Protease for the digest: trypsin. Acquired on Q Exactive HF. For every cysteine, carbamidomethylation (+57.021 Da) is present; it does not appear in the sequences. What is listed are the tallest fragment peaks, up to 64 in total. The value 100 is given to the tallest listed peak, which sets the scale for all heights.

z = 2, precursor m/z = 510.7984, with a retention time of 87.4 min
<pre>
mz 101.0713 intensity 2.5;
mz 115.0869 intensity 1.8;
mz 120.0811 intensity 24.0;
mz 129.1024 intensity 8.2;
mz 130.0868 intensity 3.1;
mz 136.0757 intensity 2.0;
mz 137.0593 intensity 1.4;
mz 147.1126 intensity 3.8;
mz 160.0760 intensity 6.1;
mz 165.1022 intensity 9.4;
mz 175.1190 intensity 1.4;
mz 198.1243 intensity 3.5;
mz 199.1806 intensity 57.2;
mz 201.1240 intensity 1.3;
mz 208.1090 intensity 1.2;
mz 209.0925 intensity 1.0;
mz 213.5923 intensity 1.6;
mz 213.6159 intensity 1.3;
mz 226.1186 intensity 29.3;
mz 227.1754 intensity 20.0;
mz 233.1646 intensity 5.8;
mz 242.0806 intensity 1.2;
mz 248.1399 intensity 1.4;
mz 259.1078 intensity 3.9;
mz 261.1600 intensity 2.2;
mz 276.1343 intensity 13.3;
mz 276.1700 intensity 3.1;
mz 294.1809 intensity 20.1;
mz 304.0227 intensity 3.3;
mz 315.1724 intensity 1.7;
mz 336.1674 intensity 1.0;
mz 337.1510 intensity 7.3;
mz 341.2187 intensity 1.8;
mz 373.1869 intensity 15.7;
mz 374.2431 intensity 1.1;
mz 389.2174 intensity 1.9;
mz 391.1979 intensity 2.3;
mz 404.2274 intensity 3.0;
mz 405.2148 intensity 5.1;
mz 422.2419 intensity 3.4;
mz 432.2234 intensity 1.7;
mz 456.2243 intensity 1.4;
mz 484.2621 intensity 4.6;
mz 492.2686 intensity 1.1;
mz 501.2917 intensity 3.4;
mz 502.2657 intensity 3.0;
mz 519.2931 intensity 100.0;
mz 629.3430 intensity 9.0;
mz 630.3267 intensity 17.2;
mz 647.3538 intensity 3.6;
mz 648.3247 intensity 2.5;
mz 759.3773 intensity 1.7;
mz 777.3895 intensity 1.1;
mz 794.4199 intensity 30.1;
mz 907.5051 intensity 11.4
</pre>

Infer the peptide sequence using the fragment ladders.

Precursor m/z = 510.7984, charge = 2+, neutral mass = 1019.582 Da.

y series, C-terminal residue first, counted from water plus a proton (19.018):
y1 147.1126: +128.0948 = K
y2 294.1809: +147.0683 = F
y3 422.2419: +128.0610 = Q
y4 519.2931: +97.0512 = P
y5 647.3538: +128.0607 = Q
y6 794.4199: +147.0661 = F
y7 907.5051: +113.0852 = L/I
Subtracting the last y ion from MH+: 113.08 = L/I

Starting from a proton (1.007), the b series reads from the N-terminus:
b2 227.1754: +226.1681 = possibly L/I + L/I
b3 374.2431: +147.0677 = F

Record: peptide ILFQPQFK, matched; mass 1019.580 Da, calculated. Caveat: nothing in these steps tells L from I.

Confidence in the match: 0.99
Annotated peaks:
147.11: y1
294.18: y2
422.24: y3
519.29: y4
647.35: y5
794.42: y6
907.51: y7
227.18: b2
374.24: b3
129.10: y1-H2O
130.09: y1-NH3
276.17: y2-H2O
404.23: y3-H2O
405.21: y3-NH3
502.27: y4-NH3
630.33: y5-NH3
777.39: y6-NH3
199.18: a2
198.12: int(QP-CO)
226.12: int(QP)
233.16: int(LF-CO)
248.14: int(FQ-CO)
261.16: int(LF)
276.13: int(FQ)
373.19: int(FQP)
389.22: int(LFQ)
101.07: immonium Q
120.08: immonium F